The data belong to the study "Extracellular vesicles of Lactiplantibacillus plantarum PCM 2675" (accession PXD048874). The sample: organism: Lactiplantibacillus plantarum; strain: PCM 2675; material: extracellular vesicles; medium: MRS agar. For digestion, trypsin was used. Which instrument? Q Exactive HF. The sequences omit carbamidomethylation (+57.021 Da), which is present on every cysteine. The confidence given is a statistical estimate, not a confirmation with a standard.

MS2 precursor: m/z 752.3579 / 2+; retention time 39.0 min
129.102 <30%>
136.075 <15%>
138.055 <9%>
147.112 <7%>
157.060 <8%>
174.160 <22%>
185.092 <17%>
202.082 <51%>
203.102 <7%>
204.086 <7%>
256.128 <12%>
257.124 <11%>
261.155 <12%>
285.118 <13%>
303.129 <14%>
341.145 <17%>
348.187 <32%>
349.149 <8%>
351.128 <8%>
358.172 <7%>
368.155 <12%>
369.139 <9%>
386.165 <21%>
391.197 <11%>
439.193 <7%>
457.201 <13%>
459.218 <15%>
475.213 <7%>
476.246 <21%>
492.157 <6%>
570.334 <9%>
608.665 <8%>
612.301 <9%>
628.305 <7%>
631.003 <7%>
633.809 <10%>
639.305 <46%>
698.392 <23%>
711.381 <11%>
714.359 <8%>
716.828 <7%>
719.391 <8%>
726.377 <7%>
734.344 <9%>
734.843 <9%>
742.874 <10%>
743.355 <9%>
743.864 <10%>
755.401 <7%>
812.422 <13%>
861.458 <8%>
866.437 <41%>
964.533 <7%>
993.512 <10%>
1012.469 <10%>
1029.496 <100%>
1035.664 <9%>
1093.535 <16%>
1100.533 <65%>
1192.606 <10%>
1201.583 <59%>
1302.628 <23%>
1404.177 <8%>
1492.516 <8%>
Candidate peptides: {"SNTTAYNLYQSNK": "high, 99%"}
Mods: none; Formula: C64H98N18O24; Explained intensity: 63%; Precursor neutral mass: 1502.701 Da
Annotated peaks: y(1)-H2O 129.10, Y immonium 136.08, y(1) 147.11, internal TT-H2O 185.09, b(2) 202.08, internal TT 203.10, y(2) 261.16, b(3)-H2O 285.12, b(3) 303.13, y(3) 348.19, internal AYN 349.15, b(4)-H2O 386.17, internal YNL 391.20, b(5)-H2O 457.20, y(4)-NH3 459.22, b(5) 475.21, y(4) 476.25, y(5) 639.31, parent-H2O^2+ 743.36, y(7) 866.44, y(8)-NH3 1012.47, y(8) 1029.50, y(9) 1100.53, y(10) 1201.58, y(11) 1302.63